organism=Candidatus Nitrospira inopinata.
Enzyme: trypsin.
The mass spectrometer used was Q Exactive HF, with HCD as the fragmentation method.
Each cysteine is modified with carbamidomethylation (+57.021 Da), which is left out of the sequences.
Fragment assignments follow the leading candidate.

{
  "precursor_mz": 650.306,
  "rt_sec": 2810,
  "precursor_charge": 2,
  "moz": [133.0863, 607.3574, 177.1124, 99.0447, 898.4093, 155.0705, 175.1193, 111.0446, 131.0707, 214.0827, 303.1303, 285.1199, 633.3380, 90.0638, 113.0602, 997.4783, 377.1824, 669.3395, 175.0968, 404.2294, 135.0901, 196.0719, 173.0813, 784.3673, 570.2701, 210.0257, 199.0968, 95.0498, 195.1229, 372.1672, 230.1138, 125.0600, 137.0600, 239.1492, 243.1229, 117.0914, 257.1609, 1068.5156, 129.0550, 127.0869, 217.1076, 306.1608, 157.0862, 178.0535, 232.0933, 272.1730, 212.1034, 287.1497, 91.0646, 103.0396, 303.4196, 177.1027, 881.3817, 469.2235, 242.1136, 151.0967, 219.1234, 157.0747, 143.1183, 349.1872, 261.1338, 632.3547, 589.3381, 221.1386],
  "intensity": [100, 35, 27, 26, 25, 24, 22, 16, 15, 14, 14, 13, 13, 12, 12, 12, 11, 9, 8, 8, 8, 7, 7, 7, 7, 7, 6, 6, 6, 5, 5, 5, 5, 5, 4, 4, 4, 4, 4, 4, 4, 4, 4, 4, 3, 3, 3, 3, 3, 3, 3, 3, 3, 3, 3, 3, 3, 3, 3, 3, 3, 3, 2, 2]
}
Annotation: 175.12 y1; 306.16 y2; 469.22 y3; 570.27 y4; 669.34 y5; 784.37 y6; 898.41 y7; 997.48 y8; 1068.52 y9; 232.09 b2; 303.13 b3; 881.38 y7-NH3; 214.08 b2-H2O; 285.12 b3-H2O
Likeliest peptide: (carb)-STAVNDVTYMR (confidence 90%)
Modifications: carbamylation on the N-terminus | Calculated mass: 1298.5925 Da | Share of listed intensity explained: 23% | Cleavages seen: 9 of 10 | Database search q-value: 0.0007 | Protein match: Ammonia monooxygenase, subunit B (amoB, A0A0S4KWM9) | Order not fixed by the main ion series: S1-T2